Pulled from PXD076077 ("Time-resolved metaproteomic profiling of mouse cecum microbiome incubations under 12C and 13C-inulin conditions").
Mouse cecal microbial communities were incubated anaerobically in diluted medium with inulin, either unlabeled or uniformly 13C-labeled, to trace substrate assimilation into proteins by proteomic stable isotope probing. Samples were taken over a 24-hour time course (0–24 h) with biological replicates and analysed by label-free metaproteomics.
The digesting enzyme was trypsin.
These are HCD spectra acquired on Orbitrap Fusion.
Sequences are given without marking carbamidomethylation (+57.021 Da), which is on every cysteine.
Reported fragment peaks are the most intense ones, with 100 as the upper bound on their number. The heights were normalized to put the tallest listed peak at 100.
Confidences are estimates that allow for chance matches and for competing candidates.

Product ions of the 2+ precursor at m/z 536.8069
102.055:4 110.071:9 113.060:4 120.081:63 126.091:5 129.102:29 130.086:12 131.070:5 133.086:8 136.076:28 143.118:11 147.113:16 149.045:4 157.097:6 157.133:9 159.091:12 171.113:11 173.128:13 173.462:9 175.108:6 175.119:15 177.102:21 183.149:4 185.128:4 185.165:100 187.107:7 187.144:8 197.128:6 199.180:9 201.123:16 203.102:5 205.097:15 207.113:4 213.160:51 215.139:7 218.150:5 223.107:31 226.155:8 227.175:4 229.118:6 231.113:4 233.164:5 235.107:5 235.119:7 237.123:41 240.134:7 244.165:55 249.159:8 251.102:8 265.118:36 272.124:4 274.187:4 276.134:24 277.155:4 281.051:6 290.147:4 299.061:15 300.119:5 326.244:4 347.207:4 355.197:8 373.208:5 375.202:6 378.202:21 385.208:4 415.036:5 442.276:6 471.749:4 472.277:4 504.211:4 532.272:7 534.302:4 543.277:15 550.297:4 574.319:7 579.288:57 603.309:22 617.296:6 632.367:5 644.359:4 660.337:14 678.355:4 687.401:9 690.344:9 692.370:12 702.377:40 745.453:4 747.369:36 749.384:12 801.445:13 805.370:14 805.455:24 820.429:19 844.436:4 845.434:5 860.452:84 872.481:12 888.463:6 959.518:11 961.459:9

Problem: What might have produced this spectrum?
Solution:
* IVLSGMVEPK, 99%

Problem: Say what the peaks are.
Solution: 102.055 is E immonium, 129.102 is y1-H2O, 130.086 is y1-NH3, 147.113 is y1, 185.165 is a2, 213.160 is b2, 226.155 is y2-H2O, 244.165 is y2, 326.244 is b3, 355.197 is y3-H2O, 373.208 is y3, 471.749 is y9-NH3^2, 472.277 is y4, 660.337 is y6, 747.369 is y7, 860.452 is y8, 959.518 is y9